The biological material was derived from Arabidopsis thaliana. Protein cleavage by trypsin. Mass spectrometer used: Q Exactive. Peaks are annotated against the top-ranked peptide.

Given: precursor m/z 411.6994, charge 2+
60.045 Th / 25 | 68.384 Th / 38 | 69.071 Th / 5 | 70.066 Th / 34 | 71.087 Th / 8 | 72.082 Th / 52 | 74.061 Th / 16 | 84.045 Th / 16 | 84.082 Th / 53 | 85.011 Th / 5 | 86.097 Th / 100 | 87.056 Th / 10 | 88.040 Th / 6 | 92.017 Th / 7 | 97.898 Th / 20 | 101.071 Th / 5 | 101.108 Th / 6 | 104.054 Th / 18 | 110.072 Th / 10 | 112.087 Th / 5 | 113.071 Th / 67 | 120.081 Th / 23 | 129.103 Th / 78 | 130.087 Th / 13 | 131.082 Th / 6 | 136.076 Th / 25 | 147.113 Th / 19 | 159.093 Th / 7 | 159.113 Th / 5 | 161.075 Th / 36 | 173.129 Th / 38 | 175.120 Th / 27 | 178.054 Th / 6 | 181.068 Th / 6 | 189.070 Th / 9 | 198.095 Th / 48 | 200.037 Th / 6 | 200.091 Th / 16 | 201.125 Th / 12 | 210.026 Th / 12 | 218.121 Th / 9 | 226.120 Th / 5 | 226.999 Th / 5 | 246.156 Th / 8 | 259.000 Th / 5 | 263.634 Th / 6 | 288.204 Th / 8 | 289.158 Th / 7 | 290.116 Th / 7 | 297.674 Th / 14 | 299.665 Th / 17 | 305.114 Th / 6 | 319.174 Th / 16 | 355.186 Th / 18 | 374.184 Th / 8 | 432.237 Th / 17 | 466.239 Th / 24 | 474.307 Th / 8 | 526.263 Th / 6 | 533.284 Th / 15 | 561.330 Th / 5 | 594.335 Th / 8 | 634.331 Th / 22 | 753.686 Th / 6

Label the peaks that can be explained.
175.120	y(1) +R
246.156	y(2) +A
432.237	y(3) +W
533.284	y(4) +T
634.331	y(5) +T
189.070	b(2) +GM
290.116	b(3) +T
374.184	y(6)-H2O²⁺
161.075	a(2)
74.061	imm T
104.054	imm M
112.087	imm R-NH3
159.093	imm W

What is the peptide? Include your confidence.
{"GMTTWAR": "98%"}

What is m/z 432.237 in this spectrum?
What appears at m/z 432.237 is y(3), namely the last 3 residues (WAR), charge 1+.

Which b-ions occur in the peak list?
b2 and b3.

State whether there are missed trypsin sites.
Missed cleavages: none.